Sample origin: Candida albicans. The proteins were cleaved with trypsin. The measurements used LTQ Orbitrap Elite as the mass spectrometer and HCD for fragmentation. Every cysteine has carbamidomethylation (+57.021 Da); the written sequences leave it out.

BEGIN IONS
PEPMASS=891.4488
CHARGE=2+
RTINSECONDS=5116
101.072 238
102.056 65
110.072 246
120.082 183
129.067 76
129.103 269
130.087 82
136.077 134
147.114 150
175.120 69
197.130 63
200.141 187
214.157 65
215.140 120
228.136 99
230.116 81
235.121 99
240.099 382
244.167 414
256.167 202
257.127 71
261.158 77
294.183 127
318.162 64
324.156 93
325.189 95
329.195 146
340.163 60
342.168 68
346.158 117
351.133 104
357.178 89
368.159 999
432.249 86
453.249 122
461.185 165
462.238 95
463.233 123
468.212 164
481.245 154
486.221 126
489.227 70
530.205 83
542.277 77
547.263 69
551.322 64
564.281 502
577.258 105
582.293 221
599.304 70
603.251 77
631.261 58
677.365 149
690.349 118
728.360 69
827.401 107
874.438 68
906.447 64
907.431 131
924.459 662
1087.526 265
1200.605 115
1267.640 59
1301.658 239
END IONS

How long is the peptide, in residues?
15 residues.

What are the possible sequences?
(pyro)-QQQITLYPHLDSNNK
ID confidence: secure
Alternative assignments: none in contention

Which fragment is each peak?
y1 147.11 | y2 261.16 | y4 462.24 | y5 577.26 | y6 690.35 | y7 827.40 | y8 924.46 | y9 1087.53 | y10 1200.61 | y11 1301.66 | b2 240.10 | b3 368.16 | b4 481.25 | b5 582.29 | y1-H2O 129.10 | y1-NH3 130.09 | y8-H2O 906.45 | y8-NH3 907.43 | b3-NH3 351.13 | b4-H2O 463.23 | b5-H2O 564.28 | b6-H2O 677.37 | a3 340.16 | a4 453.25 | internal-IT-H2O 197.13 | internal-IT 215.14 | internal-PH 235.12 | internal-QQ 257.13 | imm Q 101.07 | imm H 110.07 | imm Y 136.08

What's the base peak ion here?
m/z 368.159 is assigned as b3, that is, the first 3 residues (QQQ), charge 1+.